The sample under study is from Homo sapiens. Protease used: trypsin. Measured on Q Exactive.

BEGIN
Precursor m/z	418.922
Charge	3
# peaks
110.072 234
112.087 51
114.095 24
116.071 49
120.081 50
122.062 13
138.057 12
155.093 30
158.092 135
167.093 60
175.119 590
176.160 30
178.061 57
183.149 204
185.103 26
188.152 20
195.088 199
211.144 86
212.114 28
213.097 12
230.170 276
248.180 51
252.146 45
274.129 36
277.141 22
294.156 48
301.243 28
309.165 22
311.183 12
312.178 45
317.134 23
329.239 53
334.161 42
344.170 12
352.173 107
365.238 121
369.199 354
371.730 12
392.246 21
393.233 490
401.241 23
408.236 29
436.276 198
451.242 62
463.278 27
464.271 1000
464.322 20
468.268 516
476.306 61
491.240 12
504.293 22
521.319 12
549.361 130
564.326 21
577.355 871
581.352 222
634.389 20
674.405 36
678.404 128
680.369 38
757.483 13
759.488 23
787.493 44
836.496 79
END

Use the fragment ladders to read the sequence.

Precursor m/z 418.922 at 3+ works out to 1253.744 Da neutral mass.

y ladder (C-terminus first), start = water + proton (19.018):
y1 175.119: +156.101 = R
y2 312.178: +137.059 = H
y3 369.199: +57.021 = G
y4 468.268: +99.069 = V
y5 581.352: +113.084 = L/I
y6 678.404: +97.052 = P
Spacing between the final y ion and MH+: 576.35 = residues not identified by this step

The b-ion series, read from the N-terminus, with a start of 1.007 (one proton):
b1 393.233: +392.226 = Y with the terminal +229.16
b2 464.271: +71.038 = A
b3 577.355: +113.084 = L/I
b4 674.405: +97.050 = P
b5 787.493: +113.088 = L/I

For the matched peptide, (+229.16)-YALPLVGHR, the calculated mass is 1253.745 Da. The masses do not tell L from I, so that choice is not read from the ladders.

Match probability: 0.99
Explained peaks:
110.072	immonium H
112.087	immonium R-17
158.092	y1-17
167.093	internal GH-28
175.119	y1
183.149	internal LP-28
185.103	y3^2+
195.088	internal GH
211.144	internal LP
230.170	tag ion
294.156	internal VGH
312.178	y2
352.173	y3-17
365.238	a1
369.199	y3
393.233	b1
436.276	a2
451.242	y4-17
464.271	b2
468.268	y4
504.293	internal PLVGH
549.361	a3
564.326	y5-17
577.355	b3
581.352	y5
674.405	b4
678.404	y6
787.493	b5